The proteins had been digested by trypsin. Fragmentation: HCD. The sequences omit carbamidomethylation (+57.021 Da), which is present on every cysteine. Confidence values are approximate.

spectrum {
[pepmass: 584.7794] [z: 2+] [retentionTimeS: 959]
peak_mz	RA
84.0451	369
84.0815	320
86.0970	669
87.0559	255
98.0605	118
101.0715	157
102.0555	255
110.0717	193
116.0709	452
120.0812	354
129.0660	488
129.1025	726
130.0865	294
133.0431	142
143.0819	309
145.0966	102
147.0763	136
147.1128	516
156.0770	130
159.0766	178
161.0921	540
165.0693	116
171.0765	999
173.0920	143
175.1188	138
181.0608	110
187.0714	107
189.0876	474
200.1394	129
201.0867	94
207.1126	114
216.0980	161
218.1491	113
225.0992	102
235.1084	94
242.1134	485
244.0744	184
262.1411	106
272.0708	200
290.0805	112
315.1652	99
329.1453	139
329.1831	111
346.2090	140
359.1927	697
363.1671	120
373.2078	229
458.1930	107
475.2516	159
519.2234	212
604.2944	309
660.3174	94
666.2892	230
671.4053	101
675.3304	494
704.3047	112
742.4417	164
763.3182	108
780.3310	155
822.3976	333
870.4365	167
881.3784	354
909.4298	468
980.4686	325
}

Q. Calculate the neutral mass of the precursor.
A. The expression (m/z − 1.00728) × 2 evaluates to 1167.544 Da.

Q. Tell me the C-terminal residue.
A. Lysine, written K.

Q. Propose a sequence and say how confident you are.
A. STASFAEEQAK [secure]

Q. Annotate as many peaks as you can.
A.
84.0451: imm E-H2O
84.0815: imm K-NH3
101.0715: imm Q
102.0555: imm E
120.0812: imm F
129.1025: y1-H2O
130.0865: y1-NH3
147.1128: y1
161.0921: a2
171.0765: b2-H2O
189.0876: b2
200.1394: y2-H2O
218.1491: y2
242.1134: b3-H2O
329.1453: b4-H2O
329.1831: y3-NH3
346.2090: y3
475.2516: y4
604.2944: y5
675.3304: y6
822.3976: y7
909.4298: y8
980.4686: y9

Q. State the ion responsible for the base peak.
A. mz=171.0765; ion=b2-H2O; description=the first 2 residues (ST), charge 1+ after loss of water

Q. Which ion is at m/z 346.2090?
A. The ion y3 accounts for m/z 346.2090: the last 3 residues (QAK), charge 1+.

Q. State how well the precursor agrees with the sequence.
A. That is an error of +3.0 ppm, since the calculated m/z is 584.7777.

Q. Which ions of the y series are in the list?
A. y1, y2, y3, y4, y5, y6, y7, y8 and y9.